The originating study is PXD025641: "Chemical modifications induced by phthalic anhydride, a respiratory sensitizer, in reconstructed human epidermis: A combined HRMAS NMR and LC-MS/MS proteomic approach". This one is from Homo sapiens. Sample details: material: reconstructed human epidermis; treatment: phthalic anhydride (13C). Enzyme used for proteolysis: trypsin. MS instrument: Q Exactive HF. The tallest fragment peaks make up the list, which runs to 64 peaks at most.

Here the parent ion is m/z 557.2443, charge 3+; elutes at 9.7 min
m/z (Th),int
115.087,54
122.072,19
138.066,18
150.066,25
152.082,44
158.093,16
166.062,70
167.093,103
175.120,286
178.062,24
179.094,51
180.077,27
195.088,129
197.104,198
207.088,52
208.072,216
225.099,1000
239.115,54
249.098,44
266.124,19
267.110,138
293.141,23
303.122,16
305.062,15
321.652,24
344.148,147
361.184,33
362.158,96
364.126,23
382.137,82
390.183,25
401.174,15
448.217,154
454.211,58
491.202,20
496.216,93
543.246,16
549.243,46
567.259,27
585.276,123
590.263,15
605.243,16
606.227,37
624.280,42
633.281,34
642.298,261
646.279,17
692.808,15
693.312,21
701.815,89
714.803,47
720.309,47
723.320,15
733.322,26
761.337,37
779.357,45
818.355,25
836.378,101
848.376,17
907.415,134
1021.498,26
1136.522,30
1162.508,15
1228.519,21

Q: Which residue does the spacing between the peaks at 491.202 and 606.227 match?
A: They sit 115.025 apart, and that matches aspartate (D) (residue mass 115.027).

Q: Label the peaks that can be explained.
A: [(175.120, "y1"), (361.184, "y3"), (448.217, "y4"), (585.276, "y5"), (293.141, "y5++"), (642.298, "y6"), (321.652, "y6++"), (779.357, "y7"), (390.183, "y7++"), (836.378, "y8"), (907.415, "y9"), (454.211, "y9++"), (590.263, "y11++"), (723.320, "y13++"), (225.099, "b2"), (362.158, "b3"), (491.202, "b4"), (606.227, "b5"), (158.093, "y1-NH3"), (1162.508, "y11-NH3"), (714.803, "y13-NH3++"), (207.088, "b2-H2O"), (344.148, "b3-H2O"), (197.104, "a2"), (167.093, "internal GH-CO"), (195.088, "internal GH"), (239.115, "internal HE-CO"), (249.098, "internal HE-H2O"), (266.124, "internal AGH"), (267.110, "internal HE"), (364.126, "internal HED-H2O"), (382.137, "internal HED")]

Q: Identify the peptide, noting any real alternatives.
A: SHHEDR(+0.98)AGHGHSADR (prob. 90%)

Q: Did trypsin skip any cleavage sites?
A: No missed cleavages.

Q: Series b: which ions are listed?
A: b2, b3, b4 and b5.

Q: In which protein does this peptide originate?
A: Filaggrin (FLG, P20930), residues 3256 to 3270.